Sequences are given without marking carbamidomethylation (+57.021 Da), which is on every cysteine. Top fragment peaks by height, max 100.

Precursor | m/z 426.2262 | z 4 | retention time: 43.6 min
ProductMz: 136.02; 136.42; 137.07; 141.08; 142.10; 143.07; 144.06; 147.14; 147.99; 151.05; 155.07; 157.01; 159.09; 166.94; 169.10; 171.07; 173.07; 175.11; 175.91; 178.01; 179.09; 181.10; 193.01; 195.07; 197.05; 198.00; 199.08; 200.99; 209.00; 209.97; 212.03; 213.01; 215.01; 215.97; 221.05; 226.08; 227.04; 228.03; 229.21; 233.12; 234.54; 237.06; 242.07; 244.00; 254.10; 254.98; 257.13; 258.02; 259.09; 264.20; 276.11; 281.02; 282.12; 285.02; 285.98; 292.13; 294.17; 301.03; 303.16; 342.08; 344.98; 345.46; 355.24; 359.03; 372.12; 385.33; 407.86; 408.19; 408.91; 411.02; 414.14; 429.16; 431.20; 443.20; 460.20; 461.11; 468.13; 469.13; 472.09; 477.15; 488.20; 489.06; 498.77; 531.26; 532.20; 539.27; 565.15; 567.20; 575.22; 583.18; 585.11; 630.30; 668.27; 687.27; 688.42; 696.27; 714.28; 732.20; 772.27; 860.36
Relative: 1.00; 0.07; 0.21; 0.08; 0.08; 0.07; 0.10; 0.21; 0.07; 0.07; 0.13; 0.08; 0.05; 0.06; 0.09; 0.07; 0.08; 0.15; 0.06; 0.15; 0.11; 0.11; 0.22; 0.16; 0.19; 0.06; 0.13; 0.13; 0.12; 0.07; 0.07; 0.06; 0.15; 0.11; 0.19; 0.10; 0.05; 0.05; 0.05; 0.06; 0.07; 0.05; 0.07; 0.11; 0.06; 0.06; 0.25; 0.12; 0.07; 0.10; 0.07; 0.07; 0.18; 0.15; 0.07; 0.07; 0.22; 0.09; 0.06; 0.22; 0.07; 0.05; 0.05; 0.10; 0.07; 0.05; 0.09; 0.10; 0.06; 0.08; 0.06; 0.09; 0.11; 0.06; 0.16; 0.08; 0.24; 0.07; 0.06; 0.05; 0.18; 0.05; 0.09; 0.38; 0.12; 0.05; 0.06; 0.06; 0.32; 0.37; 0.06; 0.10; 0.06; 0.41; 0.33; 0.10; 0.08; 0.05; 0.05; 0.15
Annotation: 147.14 -> y1, 294.17 -> y2, 431.20 -> y3, 488.20 -> y4, 575.22 -> y5, 860.36 -> y8, 714.28 -> b6, 414.14 -> y3-NH3, 583.18 -> b5-H2O, 498.77 -> b9-H2O²⁺, 215.01 -> a2, 489.06 -> y4 iso1
Suggested sequence: ELKDDLKGDLSGHFK, 0.99
Calculated monoisotopic mass: 1700.8733 Da | Precursor error: +1.4 ppm | Cleavages seen: 7 of 14 | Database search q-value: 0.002 | Residues whose order the peaks leave open: E1-L6, G8-L10

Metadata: Peptides were produced with trypsin as the protease. Ions fragmented via HCD. Fragments were measured at unit resolution, so match them within 0.5 m/z.